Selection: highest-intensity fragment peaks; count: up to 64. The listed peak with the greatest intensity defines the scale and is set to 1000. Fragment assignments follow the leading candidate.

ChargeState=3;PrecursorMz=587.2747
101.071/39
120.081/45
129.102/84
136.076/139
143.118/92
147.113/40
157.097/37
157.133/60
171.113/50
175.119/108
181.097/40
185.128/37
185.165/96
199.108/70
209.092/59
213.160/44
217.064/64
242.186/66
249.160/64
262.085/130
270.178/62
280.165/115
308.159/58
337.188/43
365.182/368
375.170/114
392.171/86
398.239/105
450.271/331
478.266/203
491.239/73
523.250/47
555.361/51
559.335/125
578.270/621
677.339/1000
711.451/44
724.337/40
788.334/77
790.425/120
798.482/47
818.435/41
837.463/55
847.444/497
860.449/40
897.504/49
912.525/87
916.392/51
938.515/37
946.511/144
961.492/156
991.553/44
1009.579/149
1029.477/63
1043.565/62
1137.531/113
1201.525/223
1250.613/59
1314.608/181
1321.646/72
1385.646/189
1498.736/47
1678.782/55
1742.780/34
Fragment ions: y1 (175.119), y6 (788.334), y7 (916.392), y8 (1029.477), y10 (1201.525), y11 (1314.608), y12 (1385.646), y13 (1498.736), b2 (262.085), b3 (375.170), y6-CH4SO (724.337), y10-CH4SO (1137.531), y11-CH4SO (1250.613), y12-CH4SO (1321.646), imm. Q (101.071)
Peptide: M(+15.99)NLAIGDIQAEHEM(+15.99)R [0.99]
Elemental formula: C71H118N22O26S2
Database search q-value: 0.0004
Neutral mass: 1758.802 Da

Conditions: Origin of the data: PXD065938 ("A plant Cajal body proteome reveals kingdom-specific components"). The sample derives from Nicotiana benthamiana. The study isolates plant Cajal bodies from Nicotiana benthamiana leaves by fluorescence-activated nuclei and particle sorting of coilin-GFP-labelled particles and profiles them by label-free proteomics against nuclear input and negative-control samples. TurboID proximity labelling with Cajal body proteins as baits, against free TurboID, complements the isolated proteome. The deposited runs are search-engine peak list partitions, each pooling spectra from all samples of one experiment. Sample details: material: leaf nuclear fractions and isolated Cajal bodies; extract: fluorescence-activated sorted nuclei and particles, crosslink reversed; method: label-free, Orbitrap Exploris 480, top20 HCD; pooled peak list. Cleaved with trypsin. Processing: isotope clusters collapsed and converted to charge 1; other peaks left as measured.